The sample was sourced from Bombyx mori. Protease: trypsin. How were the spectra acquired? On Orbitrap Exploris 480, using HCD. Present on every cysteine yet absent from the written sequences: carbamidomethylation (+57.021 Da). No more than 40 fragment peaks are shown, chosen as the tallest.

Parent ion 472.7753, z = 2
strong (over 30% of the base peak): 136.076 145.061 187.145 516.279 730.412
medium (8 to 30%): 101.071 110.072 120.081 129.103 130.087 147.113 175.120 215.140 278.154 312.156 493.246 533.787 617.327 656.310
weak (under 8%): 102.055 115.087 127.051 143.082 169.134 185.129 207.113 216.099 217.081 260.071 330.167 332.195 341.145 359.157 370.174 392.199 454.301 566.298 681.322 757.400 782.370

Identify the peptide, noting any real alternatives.
TIITPSGQK
Certainty: 0.99

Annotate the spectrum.
101.071: Q immonium | 127.051: internal-SG-H2O | 129.103: y1-H2O | 130.087: y1-NH3 | 145.061: internal-SG | 147.113: y1 | 187.145: a2 | 215.140: b2 | 332.195: y3 | 370.174: internal-PSGQ | 516.279: y5 | 617.327: y6 | 730.412: y7

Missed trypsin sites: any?
No, none.

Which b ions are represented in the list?
b2.

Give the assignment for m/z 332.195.
Assignment for m/z 332.195: y3, i.e. the last 3 residues (GQK), charge 1+.